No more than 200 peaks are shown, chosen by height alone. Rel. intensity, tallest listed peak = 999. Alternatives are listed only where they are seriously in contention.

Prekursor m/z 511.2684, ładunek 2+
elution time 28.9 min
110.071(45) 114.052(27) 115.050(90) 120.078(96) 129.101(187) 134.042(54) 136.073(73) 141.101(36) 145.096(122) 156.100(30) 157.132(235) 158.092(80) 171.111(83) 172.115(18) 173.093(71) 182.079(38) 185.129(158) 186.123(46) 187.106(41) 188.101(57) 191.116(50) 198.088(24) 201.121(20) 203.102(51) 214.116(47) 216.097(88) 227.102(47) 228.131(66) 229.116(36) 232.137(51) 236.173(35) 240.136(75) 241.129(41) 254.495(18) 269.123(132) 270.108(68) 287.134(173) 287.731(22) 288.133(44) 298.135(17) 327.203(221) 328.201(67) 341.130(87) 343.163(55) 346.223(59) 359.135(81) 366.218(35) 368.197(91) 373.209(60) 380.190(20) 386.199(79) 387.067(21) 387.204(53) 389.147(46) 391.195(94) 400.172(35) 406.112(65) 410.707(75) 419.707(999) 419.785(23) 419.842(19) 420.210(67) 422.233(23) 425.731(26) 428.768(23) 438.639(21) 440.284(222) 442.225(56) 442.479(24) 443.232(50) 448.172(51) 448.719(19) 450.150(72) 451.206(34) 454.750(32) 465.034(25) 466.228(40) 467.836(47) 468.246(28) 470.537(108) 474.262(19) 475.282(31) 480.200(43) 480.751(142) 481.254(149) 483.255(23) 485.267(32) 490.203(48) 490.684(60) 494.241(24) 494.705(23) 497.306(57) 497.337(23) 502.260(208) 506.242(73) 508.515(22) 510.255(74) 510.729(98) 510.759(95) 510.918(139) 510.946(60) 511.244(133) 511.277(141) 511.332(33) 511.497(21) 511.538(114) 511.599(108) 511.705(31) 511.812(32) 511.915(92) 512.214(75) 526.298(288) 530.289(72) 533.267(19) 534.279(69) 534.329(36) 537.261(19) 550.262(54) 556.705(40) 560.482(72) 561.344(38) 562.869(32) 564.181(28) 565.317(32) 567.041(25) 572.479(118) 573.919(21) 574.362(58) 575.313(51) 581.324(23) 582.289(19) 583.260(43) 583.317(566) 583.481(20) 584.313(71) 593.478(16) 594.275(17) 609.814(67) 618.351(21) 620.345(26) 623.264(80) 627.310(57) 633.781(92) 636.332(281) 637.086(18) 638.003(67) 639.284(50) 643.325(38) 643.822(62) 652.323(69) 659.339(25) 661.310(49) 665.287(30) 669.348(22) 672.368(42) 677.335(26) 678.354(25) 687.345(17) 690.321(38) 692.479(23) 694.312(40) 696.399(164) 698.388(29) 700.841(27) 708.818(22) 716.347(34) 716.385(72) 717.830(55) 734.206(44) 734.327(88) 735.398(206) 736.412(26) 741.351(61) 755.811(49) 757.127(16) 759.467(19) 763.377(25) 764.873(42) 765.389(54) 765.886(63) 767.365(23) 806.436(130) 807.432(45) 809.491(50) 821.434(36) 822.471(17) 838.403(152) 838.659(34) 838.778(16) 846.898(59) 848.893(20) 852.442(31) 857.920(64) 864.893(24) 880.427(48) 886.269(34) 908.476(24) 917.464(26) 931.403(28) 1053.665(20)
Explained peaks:
  422.233 y4
  537.261 y5
  636.332 y6
  735.398 y7
  806.436 y8
  115.050 b1
  216.097 b2
  287.134 b3
  386.199 b4
  485.267 b5
  129.101 y1-H2O
  198.088 b2-H2O
  269.123 b3-H2O
  582.289 b6-H2O
  188.101 a2
  502.260 parent-H2O 2+
  120.078 imm. F
  807.432 y8 isotope
Call: (carb)-ATAVVDGAFK
Est. probability: 35%
Competing matches: something unlisted (confidence 65%)

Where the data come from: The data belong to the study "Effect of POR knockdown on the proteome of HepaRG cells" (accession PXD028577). Sample species: Homo sapiens. Recorded for this sample: strain: HepaRG; material: differentiated HepaRG cells. Proteins were digested with trypsin. For these measurements the instrument was 6550 iFunnel Q-TOF LC/MS.